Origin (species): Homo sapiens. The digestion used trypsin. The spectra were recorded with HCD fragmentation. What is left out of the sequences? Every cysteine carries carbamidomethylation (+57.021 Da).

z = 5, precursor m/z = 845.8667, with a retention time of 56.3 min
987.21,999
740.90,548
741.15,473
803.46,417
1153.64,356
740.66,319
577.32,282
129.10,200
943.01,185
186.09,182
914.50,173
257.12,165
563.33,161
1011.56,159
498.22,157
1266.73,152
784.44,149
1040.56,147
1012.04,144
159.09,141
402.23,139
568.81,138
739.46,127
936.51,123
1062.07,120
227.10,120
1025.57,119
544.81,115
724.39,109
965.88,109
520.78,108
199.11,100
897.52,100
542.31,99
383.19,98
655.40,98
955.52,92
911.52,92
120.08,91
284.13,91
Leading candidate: GQALLEKWNLIPEGVDILITHGPPLGFLDWVPKKM[Oxidation]QR
Conf.: probable
Alternatives: n/a
Elemental formula: C197H310N50O51S; Monoisotopic mass: 4224.2922 Da; Error: +1.2 ppm; Protein match: Metallophosphoesterase domain-containing protein 1 (MPPED1, O15442); Position in protein: 225-261; Protein's organism: Homo sapiens; Residues the ladder does not order: G1-Q2, L4-N9, P12-I19, T20-H21, P23-D29, W30-V31, P32-R37
Matched peaks: 120.08 [imm F]; 159.09 [imm W]; 186.09 [b2]; 199.11 [int(PE-CO)]; 227.10 [int(PE)]; 257.12 [b3]; 284.13 [int(PEG)]; 383.19 [int(PEGV)]; 402.23 [y6++]; 498.22 [int(PEGVD)]; 520.78 [b9++]; 542.31 [int(KWNL)]; 544.81 [y8++]; 568.81 [b10-NH3++]; 577.32 [b10++]; 739.46 [y6-CH4SO]; 803.46 [y6]; 914.50 [y15++]; 943.01 [y16++]; 987.21 [y26+++]; 1040.56 [b9]; 1062.07 [y18++]; 1153.64 [b10]; 1266.73 [b11]